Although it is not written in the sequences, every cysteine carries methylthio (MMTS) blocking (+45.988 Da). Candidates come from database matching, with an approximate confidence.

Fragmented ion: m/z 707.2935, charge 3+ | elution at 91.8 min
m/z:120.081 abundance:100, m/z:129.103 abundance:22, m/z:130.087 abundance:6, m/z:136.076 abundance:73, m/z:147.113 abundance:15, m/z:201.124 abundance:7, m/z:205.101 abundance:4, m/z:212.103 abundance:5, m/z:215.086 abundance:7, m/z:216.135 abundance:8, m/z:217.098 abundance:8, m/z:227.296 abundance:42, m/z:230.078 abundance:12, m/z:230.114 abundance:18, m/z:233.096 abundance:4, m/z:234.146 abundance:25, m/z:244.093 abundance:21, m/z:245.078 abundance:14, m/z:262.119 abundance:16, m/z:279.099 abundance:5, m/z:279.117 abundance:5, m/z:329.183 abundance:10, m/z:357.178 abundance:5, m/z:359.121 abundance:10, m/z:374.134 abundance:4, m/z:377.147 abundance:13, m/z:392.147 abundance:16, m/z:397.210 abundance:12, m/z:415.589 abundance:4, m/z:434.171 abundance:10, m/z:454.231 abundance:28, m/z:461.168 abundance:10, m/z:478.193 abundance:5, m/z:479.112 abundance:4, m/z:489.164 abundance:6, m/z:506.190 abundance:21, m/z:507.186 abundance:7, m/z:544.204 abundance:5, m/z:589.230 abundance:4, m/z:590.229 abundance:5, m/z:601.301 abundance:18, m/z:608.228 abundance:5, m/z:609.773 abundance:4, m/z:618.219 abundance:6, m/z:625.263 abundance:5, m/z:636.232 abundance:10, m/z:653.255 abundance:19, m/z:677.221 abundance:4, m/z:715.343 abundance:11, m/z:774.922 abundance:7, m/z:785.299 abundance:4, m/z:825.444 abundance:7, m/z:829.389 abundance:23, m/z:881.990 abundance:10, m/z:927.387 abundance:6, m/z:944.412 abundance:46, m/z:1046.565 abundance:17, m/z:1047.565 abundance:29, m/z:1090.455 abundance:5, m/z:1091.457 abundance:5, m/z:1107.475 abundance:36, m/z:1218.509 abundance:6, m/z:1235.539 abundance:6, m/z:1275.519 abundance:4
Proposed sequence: FNDEFMTQYDNNFGYSK (0.99)
Theoretical neutral mass: 2118.8629 Da
Precursor mass error: -2.0 ppm
Intensity explained: 74%
Neutral mass: 2118.859 Da
Stretches of unproven order: F1-N2, M6-T7
Interpreted peaks:
y1 +K 147.113
y2 +S 234.146
y3 +Y 397.210
y4 +G 454.231
y5 +F 601.301
y6 +N 715.343
y7 +N 829.389
y8 +D 944.412
y9 +Y 1107.475
y10 +Q 1235.539
b2 +FN 262.119
b3 +D 377.147
b4 +E 506.190
b5 +F 653.255
y1-H2O 129.103
y1-NH3 130.087
y2-H2O 216.135
y8-NH3 927.387
y9-NH3 1090.455
y10-NH3 1218.509
b4-NH3 489.164
b5-NH3 636.232
a4 478.193
a5 625.263
internal-MT-CO 205.101
internal-TQ-H2O 212.103
internal-MT-H2O 215.086
internal-ND 230.078
internal-TQ 230.114
internal-MT 233.096
internal-DE 245.078
internal-YD 279.099
internal-FM 279.117
internal-NDE 359.121
internal-DEF-H2O 374.134
internal-DEF 392.147
internal-YDNN 507.186
Imm-F 120.081
Imm-Y 136.076
y9-NH3 13C 1091.457

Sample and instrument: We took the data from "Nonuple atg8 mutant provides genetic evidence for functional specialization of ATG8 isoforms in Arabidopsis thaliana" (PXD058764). The specimen is from Arabidopsis thaliana. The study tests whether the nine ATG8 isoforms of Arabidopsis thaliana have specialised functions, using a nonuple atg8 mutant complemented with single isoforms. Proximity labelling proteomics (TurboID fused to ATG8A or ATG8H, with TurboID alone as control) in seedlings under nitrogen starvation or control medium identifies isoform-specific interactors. Experimental condition: strain: Col-0; material: seedlings, 7-day-old; extract: streptavidin pull-down of biotinylated proteins, on-bead trypsin digest. The protease here was trypsin. These are HCD spectra acquired on Orbitrap Exploris 480.